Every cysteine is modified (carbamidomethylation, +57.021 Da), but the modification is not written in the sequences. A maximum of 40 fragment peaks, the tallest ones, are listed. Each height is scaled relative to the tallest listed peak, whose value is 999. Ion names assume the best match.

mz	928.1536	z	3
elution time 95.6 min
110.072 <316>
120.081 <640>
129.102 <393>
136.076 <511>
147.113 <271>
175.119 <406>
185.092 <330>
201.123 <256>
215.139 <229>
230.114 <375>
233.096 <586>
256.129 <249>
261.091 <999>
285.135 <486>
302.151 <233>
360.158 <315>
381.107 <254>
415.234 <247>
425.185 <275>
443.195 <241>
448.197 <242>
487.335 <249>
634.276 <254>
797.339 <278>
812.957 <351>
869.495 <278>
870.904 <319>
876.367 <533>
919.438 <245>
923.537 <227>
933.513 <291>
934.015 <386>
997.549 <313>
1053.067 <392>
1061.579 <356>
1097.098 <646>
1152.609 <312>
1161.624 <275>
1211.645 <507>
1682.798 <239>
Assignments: 147.11 y1; 487.34 y4; 923.54 y8; 933.51 y16^2; 997.55 y17^2; 1061.58 y18^2; 1097.10 y19^2; 1211.65 y21^2; 261.09 b2; 360.16 b3; 129.10 y1-18; 1053.07 y18-17^2; 1152.61 y20-17^2; 443.20 b4-18; 233.10 a2; 201.12 int VT; 215.14 int IT; 230.11 int TQ; 110.07 immonium H; 934.02 y16^2 13C
Best match: EMVTQAQQEITVQQLMAHLDAIRK selected as M+1
Assignment confidence: fairly high
Formula: C118H201N35O38S2
Cleavages seen: 9 of 23
Source protein: Coiled-coil domain-containing protein 90B, mitochondrial (CCDC90B, Q9GZT6)
Location: 101-124
Taxon: Homo sapiens
Order taken from the database: E1-M2, T4-Q5, E9-M16, A17-D20, A21-R23

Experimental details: The sample was prepared from Homo sapiens. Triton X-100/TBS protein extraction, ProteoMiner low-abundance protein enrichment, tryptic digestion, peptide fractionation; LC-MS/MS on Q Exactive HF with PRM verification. Experimental condition: material: bladder tissue; method: LC-MS/MS, Q Exactive HF. Enzymatic digestion was performed using trypsin. Fragmented by HCD.